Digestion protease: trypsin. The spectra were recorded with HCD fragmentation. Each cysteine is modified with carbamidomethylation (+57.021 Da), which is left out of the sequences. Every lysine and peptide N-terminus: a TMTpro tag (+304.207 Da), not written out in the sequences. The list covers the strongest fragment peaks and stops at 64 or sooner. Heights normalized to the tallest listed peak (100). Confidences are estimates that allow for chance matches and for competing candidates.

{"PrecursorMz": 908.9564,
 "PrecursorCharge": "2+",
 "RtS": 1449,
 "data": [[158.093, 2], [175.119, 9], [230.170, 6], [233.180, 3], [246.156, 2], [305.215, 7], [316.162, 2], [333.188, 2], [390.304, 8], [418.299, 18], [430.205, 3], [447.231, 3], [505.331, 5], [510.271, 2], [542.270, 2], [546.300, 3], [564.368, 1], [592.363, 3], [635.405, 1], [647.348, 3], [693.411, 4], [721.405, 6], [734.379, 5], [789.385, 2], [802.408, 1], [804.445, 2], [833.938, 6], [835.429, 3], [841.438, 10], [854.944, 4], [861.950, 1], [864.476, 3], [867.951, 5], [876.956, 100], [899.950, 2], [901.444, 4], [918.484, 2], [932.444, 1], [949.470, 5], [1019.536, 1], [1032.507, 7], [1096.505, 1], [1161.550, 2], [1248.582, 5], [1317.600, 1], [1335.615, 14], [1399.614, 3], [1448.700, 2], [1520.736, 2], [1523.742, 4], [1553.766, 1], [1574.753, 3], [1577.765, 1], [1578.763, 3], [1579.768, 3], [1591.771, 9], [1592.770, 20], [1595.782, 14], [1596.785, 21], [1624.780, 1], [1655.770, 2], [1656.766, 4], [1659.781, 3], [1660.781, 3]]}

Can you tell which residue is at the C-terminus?
R, that is, arginine.

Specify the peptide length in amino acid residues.
14 residues in total.

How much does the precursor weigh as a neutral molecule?
The neutral mass is 1815.898 Da, from (m/z − 1.00728) × 2.

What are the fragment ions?
m/z 175.119: y1+ +R
m/z 246.156: y2+ +A
m/z 333.188: y3+ +S
m/z 447.231: y4+ +N
m/z 546.300: y5+ +V
m/z 647.348: y6+ +T
m/z 734.379: y7+ +S
m/z 835.429: y8+ +T
m/z 949.470: y9+ +N
m/z 1096.505: y10+ +M(+15.99)
m/z 1399.614: y13+ +SSE
m/z 418.299: b1+ +L
m/z 505.331: b2+ +S
m/z 592.363: b3+ +S
m/z 721.405: b4+ +E
m/z 158.093: y1-NH3+
m/z 316.162: y3-NH3+
m/z 430.205: y4-NH3+
m/z 932.444: y9-NH3+
m/z 1032.507: y10-CH4SO+
m/z 1161.550: y11-CH4SO+
m/z 1248.582: y12-CH4SO+
m/z 1335.615: y13-CH4SO+
m/z 804.445: b5-CH4SO+
m/z 918.484: b6-CH4SO+
m/z 1019.536: b7-CH4SO+
m/z 1624.780: b13-H2O+
m/z 390.304: a1+
m/z 564.368: a3+
m/z 693.411: a4+
m/z 876.956: parent-CH4SO++
m/z 899.950: parent-H2O++
m/z 305.215: whole tag

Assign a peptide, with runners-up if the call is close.
1. LSSEM(+15.99)NTSTVNSAR, probability 99%

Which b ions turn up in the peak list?
b1, b2, b3 and b4.

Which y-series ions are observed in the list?
y1, y2, y3, y4, y5, y6, y7, y8, y9, y10 and y13.

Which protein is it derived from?
Lamin-B1 (LMNB1, P20700, Homo sapiens), residues 277 to 290.

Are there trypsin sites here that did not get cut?
No.